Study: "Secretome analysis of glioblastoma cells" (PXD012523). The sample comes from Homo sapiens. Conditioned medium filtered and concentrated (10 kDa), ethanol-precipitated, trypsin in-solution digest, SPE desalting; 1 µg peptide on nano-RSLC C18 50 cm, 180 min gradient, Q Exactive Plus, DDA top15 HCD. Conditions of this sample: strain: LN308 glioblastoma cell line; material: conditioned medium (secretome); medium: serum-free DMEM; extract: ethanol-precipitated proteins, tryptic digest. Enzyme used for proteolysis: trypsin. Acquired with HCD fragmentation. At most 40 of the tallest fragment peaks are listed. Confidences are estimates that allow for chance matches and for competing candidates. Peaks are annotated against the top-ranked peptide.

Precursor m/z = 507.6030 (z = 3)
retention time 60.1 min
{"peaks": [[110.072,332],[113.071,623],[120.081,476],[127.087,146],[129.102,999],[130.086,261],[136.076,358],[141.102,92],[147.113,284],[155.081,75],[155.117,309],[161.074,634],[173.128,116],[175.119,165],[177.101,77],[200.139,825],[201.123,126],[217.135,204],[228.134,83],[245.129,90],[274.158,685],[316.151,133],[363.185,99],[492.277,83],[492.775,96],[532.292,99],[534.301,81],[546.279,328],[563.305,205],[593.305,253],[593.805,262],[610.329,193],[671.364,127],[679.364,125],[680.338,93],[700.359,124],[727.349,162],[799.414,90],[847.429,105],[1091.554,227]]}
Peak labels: {"y1 +K": 147.113, "y3 +SE": 363.185, "y5 +SL": 563.305, "y6 +H": 700.359, "y7 +F": 847.429, "y9 +PF": 1091.554, "y9^2": 546.279, "y10^2 +K": 610.329, "y1-H2O": 129.102, "y1-NH3": 130.086, "a1": 161.074, "a2": 274.158, "int(SL-CO)": 173.128, "int(SL)": 201.123, "int(PF-CO)": 217.135, "int(PF)": 245.129, "imm. H": 110.072, "imm. F": 120.081}
Hits:
  [+57.0215]-MIKPFFHSLSEK: 0.45
  MIK[+57.0215]PFFHSLSEK: 0.15
  M[+57.0215]IKPFFHSLSEK: 0.05
The fragments leave the site open.
Precursor neutral mass: 1519.787 Da